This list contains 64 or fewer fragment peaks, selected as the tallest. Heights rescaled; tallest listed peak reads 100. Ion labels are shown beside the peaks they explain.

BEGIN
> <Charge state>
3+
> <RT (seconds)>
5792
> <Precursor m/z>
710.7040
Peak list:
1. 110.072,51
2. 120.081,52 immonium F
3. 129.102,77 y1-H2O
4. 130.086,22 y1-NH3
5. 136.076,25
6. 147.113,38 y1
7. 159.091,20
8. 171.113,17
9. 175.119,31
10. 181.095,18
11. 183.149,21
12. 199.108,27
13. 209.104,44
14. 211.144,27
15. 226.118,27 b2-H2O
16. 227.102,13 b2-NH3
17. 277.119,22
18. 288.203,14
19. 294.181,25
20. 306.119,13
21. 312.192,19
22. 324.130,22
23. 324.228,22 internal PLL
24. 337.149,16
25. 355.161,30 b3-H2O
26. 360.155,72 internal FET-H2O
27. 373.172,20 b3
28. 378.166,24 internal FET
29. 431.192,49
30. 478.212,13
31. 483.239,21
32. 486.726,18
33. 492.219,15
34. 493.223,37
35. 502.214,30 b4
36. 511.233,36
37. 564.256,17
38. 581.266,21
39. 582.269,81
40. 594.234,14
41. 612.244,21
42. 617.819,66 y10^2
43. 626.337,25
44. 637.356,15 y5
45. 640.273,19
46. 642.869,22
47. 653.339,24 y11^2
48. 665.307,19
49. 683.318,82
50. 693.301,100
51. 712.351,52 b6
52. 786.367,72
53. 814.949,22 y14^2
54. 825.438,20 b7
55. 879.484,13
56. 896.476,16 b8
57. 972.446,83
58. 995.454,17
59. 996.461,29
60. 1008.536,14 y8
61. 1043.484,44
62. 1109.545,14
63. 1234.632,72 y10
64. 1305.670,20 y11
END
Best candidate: (fo)-SKEEPLLAPEENKFETLK
Est. probability: 80%
Next best: S(fo)KEEPLLAPEENKFETLK (prob. 10%)
The doubt is over which residue is modified.
From protein: Protein phosphatase 1 regulatory subunit 3A (Ppp1r3a, Q99MR9) | Protein's organism: Mus musculus | Measured neutral mass: 2129.090 Da

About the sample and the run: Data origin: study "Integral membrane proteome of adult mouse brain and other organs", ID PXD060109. Sample from Mus musculus. Recorded for this sample: genotype: wild type; material: skeletal muscle; extract: integral membrane fraction (carbonate-extracted); time: adult. For digestion, trypsin was used.